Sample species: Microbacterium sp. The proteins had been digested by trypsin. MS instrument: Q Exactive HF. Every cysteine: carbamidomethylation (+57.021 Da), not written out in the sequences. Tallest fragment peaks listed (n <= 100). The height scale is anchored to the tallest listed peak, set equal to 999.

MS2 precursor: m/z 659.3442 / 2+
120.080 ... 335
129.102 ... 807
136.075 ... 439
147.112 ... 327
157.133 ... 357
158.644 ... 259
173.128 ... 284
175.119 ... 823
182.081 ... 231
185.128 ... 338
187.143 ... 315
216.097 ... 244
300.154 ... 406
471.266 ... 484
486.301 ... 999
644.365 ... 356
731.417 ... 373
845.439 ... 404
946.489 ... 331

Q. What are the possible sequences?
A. (pyro)-QFITNSGTPITR [99%]

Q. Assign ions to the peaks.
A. {"immonium F": 120.080, "y1": 175.119, "internal TN": 216.097, "y4": 486.301, "y6": 644.365, "y7": 731.417, "y8": 845.439, "y9": 946.489}

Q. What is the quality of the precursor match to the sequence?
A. Calc. m/z 659.3435, error +1.0 ppm.

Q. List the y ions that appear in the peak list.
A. y1, y4, y6, y7, y8 and y9.

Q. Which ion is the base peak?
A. It is y4 at m/z 486.301: the last 4 residues (PITR), charge 1+.